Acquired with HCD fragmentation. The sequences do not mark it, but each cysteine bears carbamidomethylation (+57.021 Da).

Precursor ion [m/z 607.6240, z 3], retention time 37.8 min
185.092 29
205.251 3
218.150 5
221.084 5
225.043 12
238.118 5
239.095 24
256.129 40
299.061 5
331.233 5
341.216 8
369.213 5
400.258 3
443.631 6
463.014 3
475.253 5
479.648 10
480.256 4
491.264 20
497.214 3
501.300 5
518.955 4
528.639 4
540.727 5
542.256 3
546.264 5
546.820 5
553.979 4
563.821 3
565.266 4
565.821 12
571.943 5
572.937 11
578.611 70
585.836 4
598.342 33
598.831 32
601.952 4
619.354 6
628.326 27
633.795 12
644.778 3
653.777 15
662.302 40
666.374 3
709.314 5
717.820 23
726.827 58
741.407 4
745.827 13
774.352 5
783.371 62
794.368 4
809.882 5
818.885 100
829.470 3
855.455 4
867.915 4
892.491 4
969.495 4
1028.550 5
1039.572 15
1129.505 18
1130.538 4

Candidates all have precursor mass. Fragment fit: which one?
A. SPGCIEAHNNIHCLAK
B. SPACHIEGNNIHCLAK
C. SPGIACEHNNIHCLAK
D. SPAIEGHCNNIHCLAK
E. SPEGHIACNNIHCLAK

The answer is D. Matches among the b and y ions: 11 for A, 13 for B, 11 for C, 18 for D and 13 for E.

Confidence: secure, 99%
Ion assignments: {"y2": 218.150, "y3": 331.233, "y4": 491.264, "y5": 628.326, "y6": 741.407, "y7": 855.455, "y8": 969.495, "y9++": 565.266, "y10++": 633.795, "y11++": 662.302, "y12++": 726.827, "y13++": 783.371, "y14++": 818.885, "y14+++": 546.264, "y15+++": 578.611, "b2": 185.092, "b3": 256.129, "b4": 369.213, "b10++": 540.727, "b13++": 745.827, "y12-H2O++": 717.820, "y13-H2O++": 774.352, "y14-H2O++": 809.882, "b3-H2O": 238.118, "a4": 341.216, "parent-NH3+++": 601.952}